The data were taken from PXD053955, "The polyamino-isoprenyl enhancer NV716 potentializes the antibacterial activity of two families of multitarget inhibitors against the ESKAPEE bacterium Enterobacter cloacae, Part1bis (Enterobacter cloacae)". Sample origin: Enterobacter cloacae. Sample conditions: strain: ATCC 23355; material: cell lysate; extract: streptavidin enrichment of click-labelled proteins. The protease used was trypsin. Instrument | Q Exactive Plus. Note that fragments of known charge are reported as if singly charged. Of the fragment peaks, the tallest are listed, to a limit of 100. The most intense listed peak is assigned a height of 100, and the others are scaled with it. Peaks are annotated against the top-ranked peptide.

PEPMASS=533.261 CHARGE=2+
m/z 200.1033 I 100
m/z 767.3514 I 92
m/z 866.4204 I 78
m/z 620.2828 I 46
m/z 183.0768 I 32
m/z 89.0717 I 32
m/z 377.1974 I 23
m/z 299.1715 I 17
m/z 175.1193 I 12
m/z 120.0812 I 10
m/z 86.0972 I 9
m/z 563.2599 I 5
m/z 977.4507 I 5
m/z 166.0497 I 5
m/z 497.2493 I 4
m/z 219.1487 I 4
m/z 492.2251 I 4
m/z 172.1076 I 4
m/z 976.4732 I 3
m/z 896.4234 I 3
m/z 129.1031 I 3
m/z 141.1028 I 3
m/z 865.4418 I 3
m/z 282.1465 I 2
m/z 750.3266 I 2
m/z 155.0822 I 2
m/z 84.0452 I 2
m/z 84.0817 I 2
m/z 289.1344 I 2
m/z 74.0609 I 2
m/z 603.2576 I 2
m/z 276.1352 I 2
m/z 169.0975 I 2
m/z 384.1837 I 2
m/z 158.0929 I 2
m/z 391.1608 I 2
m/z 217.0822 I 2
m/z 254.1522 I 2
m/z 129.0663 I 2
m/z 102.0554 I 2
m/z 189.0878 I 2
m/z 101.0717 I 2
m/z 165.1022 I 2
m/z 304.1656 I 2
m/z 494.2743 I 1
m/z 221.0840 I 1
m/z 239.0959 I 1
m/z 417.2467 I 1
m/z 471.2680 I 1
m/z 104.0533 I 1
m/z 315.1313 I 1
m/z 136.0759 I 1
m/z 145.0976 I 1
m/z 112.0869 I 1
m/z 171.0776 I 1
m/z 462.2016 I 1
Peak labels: 175.1193 -> y1 +R | 377.1974 -> y3 +AM | 492.2251 -> y4 +D | 563.2599 -> y5 +A | 620.2828 -> y6 +G | 767.3514 -> y7 +F | 384.1837 -> y7++ | 866.4204 -> y8 +V | 200.1033 -> b2 +AQ | 299.1715 -> b3 +V | 158.0929 -> y1-NH3 | 289.1344 -> y2-NH3 | 603.2576 -> y6-NH3 | 750.3266 -> y7-NH3 | 976.4732 -> y9-H2O | 977.4507 -> y9-NH3 | 183.0768 -> b2-NH3 | 282.1465 -> b3-NH3 | 172.1076 -> a2 | 129.0663 -> int. GA | 276.1352 -> int. FGA | 304.1656 -> int. VFG | 315.1313 -> int. GADA | 391.1608 -> int. FGAD | 84.0452 -> imm Q-NH3 | 101.0717 -> imm Q | 104.0533 -> imm M | 112.0869 -> imm R-NH3 | 120.0812 -> imm F
Proposed peptides:
  AQVFGADAMR (confidence 99%)
PTMs: none
Molecular formula: C45H72N14O14S
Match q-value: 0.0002
Measured neutral mass: 1064.507 Da